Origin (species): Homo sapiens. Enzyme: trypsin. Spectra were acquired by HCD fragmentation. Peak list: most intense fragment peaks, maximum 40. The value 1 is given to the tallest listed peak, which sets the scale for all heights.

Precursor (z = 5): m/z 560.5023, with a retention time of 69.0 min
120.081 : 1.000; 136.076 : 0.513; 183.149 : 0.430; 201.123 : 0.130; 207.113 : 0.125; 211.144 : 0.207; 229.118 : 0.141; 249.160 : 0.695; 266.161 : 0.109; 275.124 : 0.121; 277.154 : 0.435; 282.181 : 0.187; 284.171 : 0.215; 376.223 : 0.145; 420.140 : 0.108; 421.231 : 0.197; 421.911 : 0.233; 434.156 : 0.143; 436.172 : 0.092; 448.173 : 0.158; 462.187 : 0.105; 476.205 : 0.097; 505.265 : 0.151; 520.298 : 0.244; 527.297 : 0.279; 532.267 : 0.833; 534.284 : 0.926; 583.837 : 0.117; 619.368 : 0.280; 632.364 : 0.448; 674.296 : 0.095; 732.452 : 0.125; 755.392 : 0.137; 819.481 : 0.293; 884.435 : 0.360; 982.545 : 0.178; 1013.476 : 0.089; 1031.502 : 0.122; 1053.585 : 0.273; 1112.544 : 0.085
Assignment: YIVEPLSKEEAEFPIAYSIVVHHK - confident
Theoretical neutral mass: 2797.4691 Da; Precursor error: +2.2 ppm; Bonds covered: 13 of 23; Order not shown by the fragments: Y1-I2, P5-F13, H23-K24
Matched peaks: 120.081 -> imm F, 136.076 -> imm Y, 183.149 -> int. PL-CO, 201.123 -> int. LS, 211.144 -> int. PL, 229.118 -> int. VE, 249.160 -> a(2), 266.161 -> y(2)-H2O, 275.124 -> int. HH, 277.154 -> b(2), 282.181 -> int. PIA, 284.171 -> y(2), 376.223 -> b(3), 421.231 -> y(3), 421.911 -> y(11)^3+, 505.265 -> b(4), 520.298 -> y(4), 527.297 -> y(9)^2+, 583.837 -> y(10)^2+, 619.368 -> y(5), 632.364 -> y(11)^2+, 732.452 -> y(6), 819.481 -> y(7), 982.545 -> y(8), 1053.585 -> y(9)